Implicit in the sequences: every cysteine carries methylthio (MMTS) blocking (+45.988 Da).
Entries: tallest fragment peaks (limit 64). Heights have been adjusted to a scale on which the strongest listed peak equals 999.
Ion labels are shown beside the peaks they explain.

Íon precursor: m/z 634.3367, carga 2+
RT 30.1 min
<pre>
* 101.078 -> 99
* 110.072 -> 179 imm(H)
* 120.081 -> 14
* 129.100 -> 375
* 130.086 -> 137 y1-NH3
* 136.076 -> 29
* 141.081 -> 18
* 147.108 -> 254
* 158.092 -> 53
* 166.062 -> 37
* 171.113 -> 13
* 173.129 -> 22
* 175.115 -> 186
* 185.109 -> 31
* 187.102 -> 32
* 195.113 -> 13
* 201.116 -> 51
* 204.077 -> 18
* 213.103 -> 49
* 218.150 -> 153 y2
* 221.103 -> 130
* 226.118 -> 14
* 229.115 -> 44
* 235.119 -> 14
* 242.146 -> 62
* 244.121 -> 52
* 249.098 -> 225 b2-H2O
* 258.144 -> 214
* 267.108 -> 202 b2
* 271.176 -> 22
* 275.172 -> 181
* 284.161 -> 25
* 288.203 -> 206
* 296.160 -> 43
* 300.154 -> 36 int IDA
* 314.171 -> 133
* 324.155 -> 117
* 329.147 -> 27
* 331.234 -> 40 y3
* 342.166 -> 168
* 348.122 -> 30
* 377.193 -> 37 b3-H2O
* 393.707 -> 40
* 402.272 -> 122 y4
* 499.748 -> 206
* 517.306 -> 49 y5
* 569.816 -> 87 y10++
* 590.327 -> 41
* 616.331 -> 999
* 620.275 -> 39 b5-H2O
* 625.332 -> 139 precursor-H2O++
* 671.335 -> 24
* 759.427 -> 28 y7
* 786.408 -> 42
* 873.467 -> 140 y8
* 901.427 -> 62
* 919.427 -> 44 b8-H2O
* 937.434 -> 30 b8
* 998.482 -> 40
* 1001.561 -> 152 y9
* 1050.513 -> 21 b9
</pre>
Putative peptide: EHKNEIDALAK
ID confidence: secure
Mods: none
Theoretical neutral mass: 1266.6568 Da
Error: +1.6 ppm
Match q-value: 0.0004
From protein: Major cell-binding factor (peb1A, Q0P9X8)

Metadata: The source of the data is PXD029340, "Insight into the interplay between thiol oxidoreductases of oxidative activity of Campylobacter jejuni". Taxonomy: Campylobacter jejuni subsp. jejuni 81116. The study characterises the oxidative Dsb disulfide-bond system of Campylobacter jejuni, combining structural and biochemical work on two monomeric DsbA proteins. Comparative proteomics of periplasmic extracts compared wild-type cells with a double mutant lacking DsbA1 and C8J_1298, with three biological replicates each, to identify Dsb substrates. Conditions of this sample: strain: 81116; genome: CP000814; material: cells; extract: periplasmic proteins (osmotic shock, TCA precipitation); medium: BHI with 5% fetal bovine serum; time: 16-18 h; setting: microaerobic, 37 °C. The digest was prepared with trypsin. The peptides were measured on Q Exactive.